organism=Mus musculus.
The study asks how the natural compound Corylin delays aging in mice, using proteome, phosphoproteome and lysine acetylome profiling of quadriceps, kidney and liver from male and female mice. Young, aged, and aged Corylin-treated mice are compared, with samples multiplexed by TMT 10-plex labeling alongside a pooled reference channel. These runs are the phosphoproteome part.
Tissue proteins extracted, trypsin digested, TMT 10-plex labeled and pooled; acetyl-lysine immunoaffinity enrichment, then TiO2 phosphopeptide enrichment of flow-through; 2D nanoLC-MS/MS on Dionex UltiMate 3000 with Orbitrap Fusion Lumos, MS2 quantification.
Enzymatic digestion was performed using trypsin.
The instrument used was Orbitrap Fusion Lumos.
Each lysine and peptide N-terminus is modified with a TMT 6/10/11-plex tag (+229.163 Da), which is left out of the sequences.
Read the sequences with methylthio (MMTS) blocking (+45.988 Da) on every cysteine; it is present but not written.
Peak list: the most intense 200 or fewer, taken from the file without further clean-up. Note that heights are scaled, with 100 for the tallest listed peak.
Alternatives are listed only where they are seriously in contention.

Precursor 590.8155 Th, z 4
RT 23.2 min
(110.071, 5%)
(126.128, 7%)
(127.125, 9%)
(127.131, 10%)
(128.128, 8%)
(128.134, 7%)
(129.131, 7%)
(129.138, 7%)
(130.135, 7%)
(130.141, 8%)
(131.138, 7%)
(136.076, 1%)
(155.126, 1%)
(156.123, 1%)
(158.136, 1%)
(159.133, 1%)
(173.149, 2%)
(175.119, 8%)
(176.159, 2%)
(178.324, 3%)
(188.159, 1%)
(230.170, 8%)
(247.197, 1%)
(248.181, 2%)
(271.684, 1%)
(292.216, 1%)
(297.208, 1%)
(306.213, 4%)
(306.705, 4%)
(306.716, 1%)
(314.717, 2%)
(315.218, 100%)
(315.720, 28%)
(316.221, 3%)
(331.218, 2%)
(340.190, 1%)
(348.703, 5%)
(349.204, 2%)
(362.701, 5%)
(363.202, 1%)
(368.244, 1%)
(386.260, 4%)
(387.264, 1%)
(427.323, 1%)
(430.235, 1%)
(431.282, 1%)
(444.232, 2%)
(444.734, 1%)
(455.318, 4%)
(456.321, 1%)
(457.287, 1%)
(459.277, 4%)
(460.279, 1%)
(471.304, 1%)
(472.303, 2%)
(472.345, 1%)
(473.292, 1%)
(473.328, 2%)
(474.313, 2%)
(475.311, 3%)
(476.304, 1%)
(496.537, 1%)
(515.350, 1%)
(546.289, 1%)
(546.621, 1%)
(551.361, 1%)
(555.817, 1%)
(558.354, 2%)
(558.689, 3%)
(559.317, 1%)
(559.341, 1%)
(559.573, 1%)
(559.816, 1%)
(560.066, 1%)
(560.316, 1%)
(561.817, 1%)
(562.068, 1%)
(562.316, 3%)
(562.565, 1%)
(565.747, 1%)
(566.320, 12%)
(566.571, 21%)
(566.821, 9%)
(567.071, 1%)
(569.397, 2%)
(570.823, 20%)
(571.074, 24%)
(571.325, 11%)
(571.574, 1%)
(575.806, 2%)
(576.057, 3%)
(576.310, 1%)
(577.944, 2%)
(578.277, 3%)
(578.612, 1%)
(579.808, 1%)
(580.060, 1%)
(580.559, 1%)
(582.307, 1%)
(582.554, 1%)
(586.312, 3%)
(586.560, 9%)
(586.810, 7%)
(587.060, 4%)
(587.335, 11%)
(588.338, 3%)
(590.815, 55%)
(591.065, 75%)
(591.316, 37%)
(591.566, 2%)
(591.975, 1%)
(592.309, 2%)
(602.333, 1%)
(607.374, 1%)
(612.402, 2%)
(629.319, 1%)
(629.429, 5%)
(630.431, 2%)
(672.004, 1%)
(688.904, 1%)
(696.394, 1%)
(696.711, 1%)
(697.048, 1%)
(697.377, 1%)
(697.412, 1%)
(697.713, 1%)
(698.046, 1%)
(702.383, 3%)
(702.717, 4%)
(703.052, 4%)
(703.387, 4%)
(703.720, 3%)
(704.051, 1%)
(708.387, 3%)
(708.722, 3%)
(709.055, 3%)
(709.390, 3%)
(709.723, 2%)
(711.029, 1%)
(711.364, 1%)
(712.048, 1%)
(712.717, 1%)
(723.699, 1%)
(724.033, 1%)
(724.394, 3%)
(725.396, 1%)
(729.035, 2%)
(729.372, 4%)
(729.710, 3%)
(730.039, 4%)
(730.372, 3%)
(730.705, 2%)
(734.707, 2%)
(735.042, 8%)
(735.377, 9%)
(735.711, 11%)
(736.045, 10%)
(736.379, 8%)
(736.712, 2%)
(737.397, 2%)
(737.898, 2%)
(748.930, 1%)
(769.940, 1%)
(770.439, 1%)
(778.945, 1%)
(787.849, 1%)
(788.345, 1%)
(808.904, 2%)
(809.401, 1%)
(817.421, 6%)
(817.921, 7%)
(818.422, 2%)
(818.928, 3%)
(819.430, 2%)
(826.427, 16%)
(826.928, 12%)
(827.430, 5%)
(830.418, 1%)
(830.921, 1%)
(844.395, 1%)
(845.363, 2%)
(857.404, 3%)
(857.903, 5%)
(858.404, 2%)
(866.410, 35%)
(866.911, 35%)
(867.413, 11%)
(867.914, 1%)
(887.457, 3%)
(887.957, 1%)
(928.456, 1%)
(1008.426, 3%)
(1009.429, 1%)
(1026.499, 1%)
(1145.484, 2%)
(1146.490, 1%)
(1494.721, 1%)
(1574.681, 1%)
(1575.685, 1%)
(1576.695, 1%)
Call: TQQHYY(ph)EKDPKR, 95%
Mods: phosphorylation on Y6
Precursor mass error: +1.5 ppm
Bonds covered: 10 of 11
Measured neutral mass: 2359.233 Da
Ion assignments: 175.12 -> y1; 629.43 -> y3; 315.22 -> y3++; 551.36 -> y5++; 737.40 -> y7++; 546.29 -> y8+++; 331.22 -> b1; 459.28 -> b2; 587.34 -> b3; 724.39 -> b4; 362.70 -> b4++; 887.46 -> b5; 444.23 -> b5++; 565.75 -> b6++; 808.90 -> b8++; 866.41 -> b9++; 577.94 -> b9+++; 515.35 -> y2-NH3; 612.40 -> y3-NH3; 306.71 -> y3-NH3++; 607.37 -> y6-NH3++; 857.40 -> b9-H2O++; 857.90 -> b9-NH3++; 431.28 -> a2; 559.34 -> a3; 696.39 -> a4; 566.32 -> p-H3PO4++++; 586.31 -> p-H2O++++; 586.56 -> p-NH3++++; 590.82 -> p++++; 427.32 -> int(PK-CO); 455.32 -> int(PK); 473.29 -> int(KD); 602.33 -> int(EKD); 845.36 -> int(Y(ph)EKD); 110.07 -> Imm-H; 136.08 -> Imm-Y; 230.17 -> tag ion; 126.13 -> tag reporter; 127.13 -> tag reporter; 127.13 -> tag reporter; 128.13 -> tag reporter; 128.13 -> tag reporter; 129.13 -> tag reporter; 129.14 -> tag reporter; 130.14 -> tag reporter; 130.14 -> tag reporter; 131.14 -> tag reporter; 315.72 -> y3++ M+1; 316.22 -> y3++ M+2; 363.20 -> b4++ M+1; 444.73 -> b5++ M+1; 456.32 -> int(PK) M+1; 460.28 -> b2 M+1; 546.62 -> y8+++ M+1; 566.57 -> p-H3PO4++++ M+1; 566.82 -> p-H3PO4++++ M+2; 567.07 -> p-H3PO4++++ M+3; 578.28 -> b9+++ M+1; 578.61 -> b9+++ M+2; 586.81 -> p-NH3++++ M+1; 587.06 -> p-NH3++++ M+2; 588.34 -> b3 M+1; 591.07 -> p++++ M+1; 591.32 -> p++++ M+2; 591.57 -> p++++ M+3; 630.43 -> y3 M+1; 725.40 -> b4 M+1; 737.90 -> y7++ M+1; 809.40 -> b8++ M+1; 858.40 -> b9-NH3++ M+1; 866.91 -> b9++ M+1; 867.41 -> b9++ M+2; 867.91 -> b9++ M+3